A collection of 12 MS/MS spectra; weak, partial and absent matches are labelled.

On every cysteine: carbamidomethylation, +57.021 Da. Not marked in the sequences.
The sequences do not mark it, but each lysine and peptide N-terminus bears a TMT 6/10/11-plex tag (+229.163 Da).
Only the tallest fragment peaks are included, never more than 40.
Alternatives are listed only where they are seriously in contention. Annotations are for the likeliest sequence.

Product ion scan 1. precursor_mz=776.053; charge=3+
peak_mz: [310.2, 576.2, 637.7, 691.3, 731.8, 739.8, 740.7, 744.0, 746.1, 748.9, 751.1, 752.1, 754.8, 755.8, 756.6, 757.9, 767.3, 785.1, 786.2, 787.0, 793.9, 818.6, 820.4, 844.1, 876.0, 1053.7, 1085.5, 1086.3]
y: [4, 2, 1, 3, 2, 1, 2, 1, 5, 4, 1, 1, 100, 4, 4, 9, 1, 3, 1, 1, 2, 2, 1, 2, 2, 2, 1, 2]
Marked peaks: no ion series assigned
Candidate peptides: no confident match

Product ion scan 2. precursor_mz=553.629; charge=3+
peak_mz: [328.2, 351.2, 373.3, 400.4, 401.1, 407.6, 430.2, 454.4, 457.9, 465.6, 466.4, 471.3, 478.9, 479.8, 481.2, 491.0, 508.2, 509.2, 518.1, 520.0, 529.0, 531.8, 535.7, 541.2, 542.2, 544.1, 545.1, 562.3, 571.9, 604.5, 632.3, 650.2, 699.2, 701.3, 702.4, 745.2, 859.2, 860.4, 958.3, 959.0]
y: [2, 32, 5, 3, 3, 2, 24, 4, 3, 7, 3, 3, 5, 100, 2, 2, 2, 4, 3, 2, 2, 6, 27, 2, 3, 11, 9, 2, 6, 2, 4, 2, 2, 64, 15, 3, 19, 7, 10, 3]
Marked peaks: no ion series assigned
Candidate peptides: unknown

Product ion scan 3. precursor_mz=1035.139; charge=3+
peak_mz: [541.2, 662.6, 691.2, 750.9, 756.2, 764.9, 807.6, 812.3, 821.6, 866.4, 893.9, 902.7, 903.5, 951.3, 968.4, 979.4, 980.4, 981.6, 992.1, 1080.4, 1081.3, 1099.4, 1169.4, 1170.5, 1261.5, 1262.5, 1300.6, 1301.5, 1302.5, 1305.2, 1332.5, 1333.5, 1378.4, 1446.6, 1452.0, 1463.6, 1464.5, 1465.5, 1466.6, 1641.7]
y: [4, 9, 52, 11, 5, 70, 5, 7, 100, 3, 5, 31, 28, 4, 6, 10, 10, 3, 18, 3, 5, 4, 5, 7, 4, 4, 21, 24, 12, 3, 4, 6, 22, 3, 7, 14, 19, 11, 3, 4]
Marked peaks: no ion series assigned
Candidate peptides: no peptide assigned

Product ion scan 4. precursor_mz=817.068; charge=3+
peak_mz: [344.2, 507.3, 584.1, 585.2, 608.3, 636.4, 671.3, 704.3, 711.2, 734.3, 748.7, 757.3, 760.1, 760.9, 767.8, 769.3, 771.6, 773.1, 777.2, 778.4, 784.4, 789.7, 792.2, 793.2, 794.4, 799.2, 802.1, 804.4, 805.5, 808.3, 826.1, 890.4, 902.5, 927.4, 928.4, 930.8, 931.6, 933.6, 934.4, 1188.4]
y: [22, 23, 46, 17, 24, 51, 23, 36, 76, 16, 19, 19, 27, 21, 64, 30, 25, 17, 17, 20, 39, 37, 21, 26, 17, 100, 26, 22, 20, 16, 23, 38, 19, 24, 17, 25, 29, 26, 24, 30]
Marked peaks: no ion series assigned
Candidate peptides: unknown

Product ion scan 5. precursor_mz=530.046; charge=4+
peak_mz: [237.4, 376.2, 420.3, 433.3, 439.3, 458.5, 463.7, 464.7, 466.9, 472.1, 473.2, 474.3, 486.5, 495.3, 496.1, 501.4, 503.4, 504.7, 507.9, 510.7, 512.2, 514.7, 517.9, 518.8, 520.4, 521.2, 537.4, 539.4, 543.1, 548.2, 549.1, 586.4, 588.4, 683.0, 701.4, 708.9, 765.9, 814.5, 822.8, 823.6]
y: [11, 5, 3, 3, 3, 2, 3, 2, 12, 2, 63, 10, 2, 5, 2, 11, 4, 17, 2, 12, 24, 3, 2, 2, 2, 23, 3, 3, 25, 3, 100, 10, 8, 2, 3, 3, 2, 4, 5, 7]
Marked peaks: 237.4 [y2++], 376.2 [y1], 473.2 [y2], 474.3 [y2 13C], 510.7 [b10+++], 517.9 [b5++], 549.1 [b11+++], 586.4 [b6++], 588.4 [y3], 701.4 [y4], 708.9 [b9++]
Candidate peptides:
* CEKTGHSGTLDPK | 0.99

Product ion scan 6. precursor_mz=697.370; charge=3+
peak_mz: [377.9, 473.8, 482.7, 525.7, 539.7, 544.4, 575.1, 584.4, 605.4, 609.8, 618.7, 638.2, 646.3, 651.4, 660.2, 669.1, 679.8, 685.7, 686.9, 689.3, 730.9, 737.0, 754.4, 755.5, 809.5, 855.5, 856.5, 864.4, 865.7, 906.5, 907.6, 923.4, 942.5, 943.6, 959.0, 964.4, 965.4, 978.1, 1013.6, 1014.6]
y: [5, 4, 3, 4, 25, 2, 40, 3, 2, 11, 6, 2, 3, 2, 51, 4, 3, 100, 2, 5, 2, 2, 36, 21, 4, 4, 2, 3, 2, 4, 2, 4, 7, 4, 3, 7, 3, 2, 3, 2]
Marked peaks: no ion series assigned
Candidate peptides: unassigned

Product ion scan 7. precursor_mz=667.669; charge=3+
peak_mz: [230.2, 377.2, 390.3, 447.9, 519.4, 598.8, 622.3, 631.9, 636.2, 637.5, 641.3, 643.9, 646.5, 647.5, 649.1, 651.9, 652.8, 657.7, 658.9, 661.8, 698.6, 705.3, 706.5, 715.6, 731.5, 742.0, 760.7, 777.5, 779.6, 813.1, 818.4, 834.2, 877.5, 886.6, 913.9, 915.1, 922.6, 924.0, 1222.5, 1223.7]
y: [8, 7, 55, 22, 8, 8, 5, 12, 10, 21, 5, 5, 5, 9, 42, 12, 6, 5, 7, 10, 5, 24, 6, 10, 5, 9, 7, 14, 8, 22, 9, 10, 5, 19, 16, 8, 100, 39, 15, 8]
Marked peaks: 377.2 [b1], 390.3 [y4++], 447.9 [y5++], 519.4 [b3], 646.5 [b10-H2O++], 649.1 [y8++], 661.8 [parent-H2O+++], 705.3 [b5], 706.5 [b5 13C], 742.0 [y10++], 777.5 [y11++], 779.6 [y4], 813.1 [y12++], 818.4 [b6], 834.2 [b11++], 877.5 [y5-NH3], 913.9 [b12++], 1222.5 [b9], 1223.7 [b9 13C]
Candidate peptides:
* FAAGELCEDSKCR | 0.99

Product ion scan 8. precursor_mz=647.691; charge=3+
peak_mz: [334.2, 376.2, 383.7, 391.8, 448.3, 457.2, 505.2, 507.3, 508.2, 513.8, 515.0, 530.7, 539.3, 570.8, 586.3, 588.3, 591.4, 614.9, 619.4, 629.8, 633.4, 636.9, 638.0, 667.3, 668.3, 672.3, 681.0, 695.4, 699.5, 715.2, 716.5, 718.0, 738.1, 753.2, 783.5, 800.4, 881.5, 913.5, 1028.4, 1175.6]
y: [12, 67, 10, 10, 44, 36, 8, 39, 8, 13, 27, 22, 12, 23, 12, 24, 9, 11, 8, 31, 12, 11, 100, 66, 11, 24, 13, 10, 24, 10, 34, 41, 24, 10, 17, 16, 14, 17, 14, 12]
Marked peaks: 334.2 [y3++], 376.2 [y1], 383.7 [y4++], 391.8 [b6-H2O++], 448.3 [b7-H2O++], 457.2 [b7++], 507.3 [y2], 508.2 [y2 13C], 515.0 [y6++], 530.7 [b8++], 586.3 [b4], 588.3 [b9++], 638.0 [b10++], 667.3 [y3], 668.3 [y3 13C], 699.5 [b5], 718.0 [b11++], 783.5 [b12++], 800.4 [b6], 881.5 [y5], 913.5 [b7], 1028.4 [y6], 1175.6 [b9]
Candidate peptides:
* GDIALTIFDVCMK | 0.99

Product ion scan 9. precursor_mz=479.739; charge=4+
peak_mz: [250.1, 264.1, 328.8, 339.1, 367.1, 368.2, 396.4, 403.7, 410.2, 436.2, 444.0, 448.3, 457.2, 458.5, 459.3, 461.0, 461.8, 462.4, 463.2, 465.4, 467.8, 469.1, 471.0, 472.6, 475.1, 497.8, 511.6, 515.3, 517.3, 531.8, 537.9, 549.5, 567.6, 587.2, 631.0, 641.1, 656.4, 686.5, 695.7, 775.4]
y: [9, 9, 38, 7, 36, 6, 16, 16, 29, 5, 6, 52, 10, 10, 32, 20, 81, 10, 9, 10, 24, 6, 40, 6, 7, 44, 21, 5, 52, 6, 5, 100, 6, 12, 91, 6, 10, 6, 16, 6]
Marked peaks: 264.1 [b2++], 328.8 [b3++], 339.1 [a1], 367.1 [b1], 368.2 [b1 13C], 403.7 [y5++], 410.2 [b4++], 467.8 [y6++], 517.3 [y10+++], 549.5 [y7++], 631.0 [y8++], 656.4 [b3], 686.5 [y9-H2O++], 695.7 [y9++], 775.4 [y10++]
Candidate peptides:
* HCEYYQCGKGR | 0.98

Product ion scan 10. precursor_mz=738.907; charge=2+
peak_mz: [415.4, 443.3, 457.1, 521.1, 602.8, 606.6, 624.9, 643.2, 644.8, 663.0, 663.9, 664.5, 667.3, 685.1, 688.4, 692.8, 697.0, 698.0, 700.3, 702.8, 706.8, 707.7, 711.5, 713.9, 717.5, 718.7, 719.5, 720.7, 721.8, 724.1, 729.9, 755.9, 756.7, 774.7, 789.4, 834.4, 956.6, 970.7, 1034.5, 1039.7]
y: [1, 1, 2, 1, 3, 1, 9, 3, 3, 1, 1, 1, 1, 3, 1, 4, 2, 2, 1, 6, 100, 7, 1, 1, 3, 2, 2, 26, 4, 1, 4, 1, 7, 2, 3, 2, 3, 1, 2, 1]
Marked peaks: no ion series assigned
Candidate peptides: unidentified

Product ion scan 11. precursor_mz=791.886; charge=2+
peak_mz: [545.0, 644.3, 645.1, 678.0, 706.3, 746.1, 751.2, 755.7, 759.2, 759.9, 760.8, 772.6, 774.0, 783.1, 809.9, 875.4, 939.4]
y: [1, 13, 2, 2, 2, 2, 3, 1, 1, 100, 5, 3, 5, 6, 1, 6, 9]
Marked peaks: no ion series assigned
Candidate peptides: unknown

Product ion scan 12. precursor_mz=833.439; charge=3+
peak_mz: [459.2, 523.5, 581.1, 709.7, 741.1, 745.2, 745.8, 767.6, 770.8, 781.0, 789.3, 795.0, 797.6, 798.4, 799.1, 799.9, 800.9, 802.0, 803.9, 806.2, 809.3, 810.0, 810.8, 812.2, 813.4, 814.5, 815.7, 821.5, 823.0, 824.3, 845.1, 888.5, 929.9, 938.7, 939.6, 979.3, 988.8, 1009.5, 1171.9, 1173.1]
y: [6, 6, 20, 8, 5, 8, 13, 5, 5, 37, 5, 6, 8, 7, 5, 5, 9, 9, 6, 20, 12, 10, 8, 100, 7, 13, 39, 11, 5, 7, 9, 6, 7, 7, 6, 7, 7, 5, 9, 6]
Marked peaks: 581.1 [b6++], 745.8 [b9++], 781.0 [b10++], 809.3 [b11++], 845.1 [b12++], 888.5 [b13++], 938.7 [y7], 988.8 [b15++]
Candidate peptides:
* SEKQNDEEAAGASTVM[+15.9949]K | 0.99

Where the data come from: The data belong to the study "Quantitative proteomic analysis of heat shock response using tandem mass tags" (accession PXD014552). Biological source: Saccharomyces cerevisiae. Yeast proteome changes during the heat shock response were quantified with TMT 2-plex labelling to assess the precision of peptide-level quantitation using multinotch MS3. Each labelled mix combines two conditions, was fractionated by basic-pH reversed-phase chromatography, and was analysed as a series of fractions; three such experiments were run. Fragment masses are of low resolution, good to about 0.5 m/z.